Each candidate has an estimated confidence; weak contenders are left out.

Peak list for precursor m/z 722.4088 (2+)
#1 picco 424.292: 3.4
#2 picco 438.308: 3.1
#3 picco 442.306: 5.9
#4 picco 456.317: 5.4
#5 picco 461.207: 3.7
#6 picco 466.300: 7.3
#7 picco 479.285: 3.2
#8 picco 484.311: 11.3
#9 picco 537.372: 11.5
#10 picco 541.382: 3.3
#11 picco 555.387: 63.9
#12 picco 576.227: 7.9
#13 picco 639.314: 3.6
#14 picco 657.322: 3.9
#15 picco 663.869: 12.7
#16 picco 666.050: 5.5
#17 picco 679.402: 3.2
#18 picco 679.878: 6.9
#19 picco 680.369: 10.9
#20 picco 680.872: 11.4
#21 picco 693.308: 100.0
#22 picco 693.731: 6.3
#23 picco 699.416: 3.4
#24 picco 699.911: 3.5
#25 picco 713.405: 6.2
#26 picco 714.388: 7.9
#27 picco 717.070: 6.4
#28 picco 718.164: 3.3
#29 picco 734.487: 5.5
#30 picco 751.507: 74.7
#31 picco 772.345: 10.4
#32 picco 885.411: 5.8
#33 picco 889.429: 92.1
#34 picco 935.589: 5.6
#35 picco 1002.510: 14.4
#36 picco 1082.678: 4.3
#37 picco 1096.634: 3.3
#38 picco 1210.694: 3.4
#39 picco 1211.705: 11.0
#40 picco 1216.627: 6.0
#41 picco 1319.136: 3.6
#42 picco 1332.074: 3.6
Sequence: VKTLLPVPSFEDV (confidence 0.99)
Modifications: none
Elemental formula: C68H110N14O20
Error: +0.7 ppm
Precursor neutral mass: 1442.803 Da
Residues the ladder does not order: V1-K2, T3-L4, P6-V7, P8-S9, F10-E11
Peak annotations:
  424.29 b4-H2O
  442.31 b4
  456.32 KTLL internal
  537.37 b5-H2O
  555.39 b5
  576.23 PSFED internal
  657.32 PVPSFE internal
  663.87 b12^2
  693.31 y6
  713.41 precursor-H2O^2
  734.49 b7-NH3
  751.51 b7
  889.43 y8
  935.59 b9
  1002.51 y9
  1211.71 b11
  1216.63 y11

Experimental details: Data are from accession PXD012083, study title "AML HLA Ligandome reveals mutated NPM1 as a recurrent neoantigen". The sample derives from Homo sapiens. Recorded for this sample: material: peripheral blood mononuclear cells; clinical group: acute myeloid leukemia; extract: HLA-bound peptides (immunoprecipitation). The peptides were measured without protease digestion. The data were collected using CID fragmentation.